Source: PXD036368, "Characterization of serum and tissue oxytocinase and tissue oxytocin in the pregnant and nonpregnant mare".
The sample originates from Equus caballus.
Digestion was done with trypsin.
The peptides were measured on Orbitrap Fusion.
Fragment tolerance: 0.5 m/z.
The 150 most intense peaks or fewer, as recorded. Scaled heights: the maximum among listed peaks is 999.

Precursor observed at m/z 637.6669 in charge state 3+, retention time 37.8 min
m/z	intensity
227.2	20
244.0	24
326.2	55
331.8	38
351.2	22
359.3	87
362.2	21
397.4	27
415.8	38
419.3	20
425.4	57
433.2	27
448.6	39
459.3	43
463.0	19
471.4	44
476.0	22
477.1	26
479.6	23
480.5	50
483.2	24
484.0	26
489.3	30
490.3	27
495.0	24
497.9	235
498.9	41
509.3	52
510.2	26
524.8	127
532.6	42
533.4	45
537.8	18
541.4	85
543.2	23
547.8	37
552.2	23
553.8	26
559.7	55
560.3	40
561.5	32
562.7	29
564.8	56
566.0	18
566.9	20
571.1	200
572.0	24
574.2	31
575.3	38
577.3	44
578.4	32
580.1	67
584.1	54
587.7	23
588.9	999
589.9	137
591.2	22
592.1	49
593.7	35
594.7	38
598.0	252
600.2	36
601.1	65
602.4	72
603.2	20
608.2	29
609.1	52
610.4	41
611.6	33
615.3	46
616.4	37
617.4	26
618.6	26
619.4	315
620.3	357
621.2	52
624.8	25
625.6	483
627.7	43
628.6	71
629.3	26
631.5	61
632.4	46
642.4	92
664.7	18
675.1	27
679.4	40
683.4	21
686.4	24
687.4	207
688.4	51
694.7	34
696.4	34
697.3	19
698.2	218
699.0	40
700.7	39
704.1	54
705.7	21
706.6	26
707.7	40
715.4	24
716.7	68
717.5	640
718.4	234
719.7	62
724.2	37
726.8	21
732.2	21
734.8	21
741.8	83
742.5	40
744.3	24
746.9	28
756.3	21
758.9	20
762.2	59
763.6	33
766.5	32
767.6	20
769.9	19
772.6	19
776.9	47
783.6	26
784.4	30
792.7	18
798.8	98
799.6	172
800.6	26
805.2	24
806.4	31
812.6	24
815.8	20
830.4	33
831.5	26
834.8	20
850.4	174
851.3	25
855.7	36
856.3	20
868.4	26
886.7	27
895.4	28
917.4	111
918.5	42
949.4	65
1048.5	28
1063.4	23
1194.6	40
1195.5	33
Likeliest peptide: HTAVVSWGGVSIPNSPFR
How sure: high
Modifications: none | Theoretical neutral mass: 1909.9799 Da | Precursor mass error: -0.5 ppm | Share of listed intensity explained: 33% | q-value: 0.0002 | Protein match: Filamin A (FLNA, F7BH02) | Protein positions: 743-760 | Organism: Equus caballus | Observed mass: 1909.979 Da | Residues the ladder does not order: H1-G9, N14-R18
Fragment assignments: 359.3 is y6(2+), 497.9 is b10(2+), 541.4 is b11(2+), 588.9 is b12-H2O(2+), 598.0 is b12(2+), 620.3 is y5, 621.2 is y5+i, 717.5 is y6, 718.4 is y6+i, 830.4 is y7, 895.4 is b9, 917.4 is y8, 918.5 is y8+i, 1194.6 is b12, 1195.5 is b12+i